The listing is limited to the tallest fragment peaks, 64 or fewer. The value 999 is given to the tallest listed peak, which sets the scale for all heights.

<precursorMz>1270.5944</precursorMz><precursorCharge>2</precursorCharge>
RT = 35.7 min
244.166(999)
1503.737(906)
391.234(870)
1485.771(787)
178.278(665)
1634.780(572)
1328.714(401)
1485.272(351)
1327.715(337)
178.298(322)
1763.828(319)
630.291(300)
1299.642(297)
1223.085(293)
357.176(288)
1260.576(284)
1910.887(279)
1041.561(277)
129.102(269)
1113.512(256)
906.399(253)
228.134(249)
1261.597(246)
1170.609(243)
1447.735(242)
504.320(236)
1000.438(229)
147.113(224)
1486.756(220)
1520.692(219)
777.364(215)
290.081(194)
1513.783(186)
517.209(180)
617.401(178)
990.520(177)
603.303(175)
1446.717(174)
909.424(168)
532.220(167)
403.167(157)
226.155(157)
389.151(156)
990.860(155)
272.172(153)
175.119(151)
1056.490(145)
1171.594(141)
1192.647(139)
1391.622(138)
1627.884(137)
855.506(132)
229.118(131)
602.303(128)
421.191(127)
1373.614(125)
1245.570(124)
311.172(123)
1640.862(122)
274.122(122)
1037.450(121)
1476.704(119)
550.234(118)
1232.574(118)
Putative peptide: GAVEC[Carbamidomethyl]LFEMGFEEGETHLIFPK, 99%
Modifications: carbamidomethylation on C5
Chemical formula: C115H170N26O35S2
Monoisotopic mass: 2539.1763 Da
Precursor error: -0.8 ppm
Intensity explained: 54%
Backbone bonds with an ion: 17 of 21
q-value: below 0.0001
Source protein: Peptide-N(4)-(N-acetyl-beta-glucosaminyl)asparagine amidase (Ngly1, Q9JI78)
Organism: Mus musculus
Neutral mass: 2539.174 Da
Residues the ladder does not order: G1-V3, G14-E15, T16-H17
Annotation: {"129.102": "y1-H2O", "147.113": "y1", "226.155": "y2-H2O", "228.134": "b3", "229.118": "VE internal", "244.166": "y2", "274.122": "C[Carbamidomethyl]L internal", "290.081": "EC[Carbamidomethyl] internal", "357.176": "b4", "389.151": "VEC[Carbamidomethyl] internal", "391.234": "y3", "421.191": "C[Carbamidomethyl]LF internal", "504.320": "y4", "517.209": "b5", "550.234": "EC[Carbamidomethyl]LF internal", "617.401": "y5", "630.291": "b6", "777.364": "b7", "855.506": "y7", "906.399": "b8", "1037.450": "b9", "1041.561": "y9", "1170.609": "y10", "1261.597": "p-H2O^2", "1299.642": "y11", "1446.717": "y12", "1503.737": "y13", "1634.780": "y14", "1763.828": "y15", "1910.887": "y16"}

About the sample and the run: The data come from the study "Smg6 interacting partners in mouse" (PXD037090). The sample was taken from Mus musculus. Protein cleavage by trypsin. Setup: LTQ Orbitrap Elite, HCD.